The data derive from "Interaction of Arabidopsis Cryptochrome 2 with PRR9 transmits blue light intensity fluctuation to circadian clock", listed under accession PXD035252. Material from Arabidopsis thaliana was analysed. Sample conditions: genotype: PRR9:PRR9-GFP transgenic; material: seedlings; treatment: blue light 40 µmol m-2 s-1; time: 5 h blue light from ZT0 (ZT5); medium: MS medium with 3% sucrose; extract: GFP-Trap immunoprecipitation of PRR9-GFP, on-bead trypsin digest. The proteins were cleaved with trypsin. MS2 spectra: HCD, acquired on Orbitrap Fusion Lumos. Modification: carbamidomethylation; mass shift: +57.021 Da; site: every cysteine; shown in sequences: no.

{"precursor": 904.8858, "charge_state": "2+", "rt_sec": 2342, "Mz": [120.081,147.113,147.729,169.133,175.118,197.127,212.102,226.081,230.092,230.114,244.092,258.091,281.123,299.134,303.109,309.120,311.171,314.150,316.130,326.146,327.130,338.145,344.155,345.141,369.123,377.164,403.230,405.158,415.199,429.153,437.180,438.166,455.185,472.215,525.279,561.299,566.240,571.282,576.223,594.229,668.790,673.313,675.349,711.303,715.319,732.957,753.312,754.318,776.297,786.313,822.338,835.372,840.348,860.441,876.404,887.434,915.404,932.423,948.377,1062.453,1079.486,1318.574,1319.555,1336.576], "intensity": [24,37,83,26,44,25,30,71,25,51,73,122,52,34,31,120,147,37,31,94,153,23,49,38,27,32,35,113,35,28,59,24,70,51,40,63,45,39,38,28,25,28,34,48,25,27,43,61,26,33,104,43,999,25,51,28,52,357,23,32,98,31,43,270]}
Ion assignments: y9 932.423, y12 1336.576, b3-H2O 327.130, int(PCF) 405.158, y10 1079.486, int(NTQ-H2O) 326.146, b2 244.092, b2-H2O 226.081, b4-H2O 455.185, y6 561.299, y9-NH3 915.404, int(TGA) 230.114, int(NTQ) 344.155, y8 835.372, y12-NH3 1319.555, b3 345.141, y1 147.113, y4 403.230, y12-H2O 1318.574, int(TGA-H2O) 212.102, int(PCNG) 429.153, y12^2+ 668.790, imm(F) 120.081
Sequence: ENTQPCFPCNGTGAQK [almost certain]
Mods: only the fixed ones
Formula: C73H113N23O27S2
Precursor mass error: -2.6 ppm
Observed mass: 1807.757 Da